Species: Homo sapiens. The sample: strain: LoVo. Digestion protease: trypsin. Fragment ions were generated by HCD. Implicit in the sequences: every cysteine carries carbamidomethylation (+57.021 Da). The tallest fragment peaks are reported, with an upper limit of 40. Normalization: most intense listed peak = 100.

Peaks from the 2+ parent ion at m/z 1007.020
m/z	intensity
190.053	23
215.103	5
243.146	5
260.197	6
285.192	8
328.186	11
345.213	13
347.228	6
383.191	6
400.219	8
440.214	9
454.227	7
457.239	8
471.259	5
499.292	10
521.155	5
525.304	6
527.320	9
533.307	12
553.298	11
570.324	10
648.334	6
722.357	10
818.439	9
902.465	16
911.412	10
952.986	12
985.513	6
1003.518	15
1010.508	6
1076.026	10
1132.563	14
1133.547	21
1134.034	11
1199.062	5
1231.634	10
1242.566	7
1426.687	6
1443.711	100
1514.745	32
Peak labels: 215.103 [internal-DV], 260.197 [y2], 347.228 [y3], 383.191 [internal-APDV], 499.292 [b4], 533.307 [y4], 553.298 [b5-NH3], 570.324 [b5], 648.334 [y5], 722.357 [y13(2+)], 818.439 [y7], 985.513 [y9-H2O], 1003.518 [y9], 1010.508 [b9], 1132.563 [y10], 1231.634 [y11], 1426.687 [y13-NH3], 1443.711 [y13], 1514.745 [y14]
Ranking:
  [Carbamyl]-VDIKAPDVEGQGLDWSLK	80%
  VDIK[Carbamyl]APDVEGQGLDWSLK	20%
The doubt is over which residue is modified.
From protein: Neuroblast differentiation-associated protein AHNAK (AHNAK, Q09666)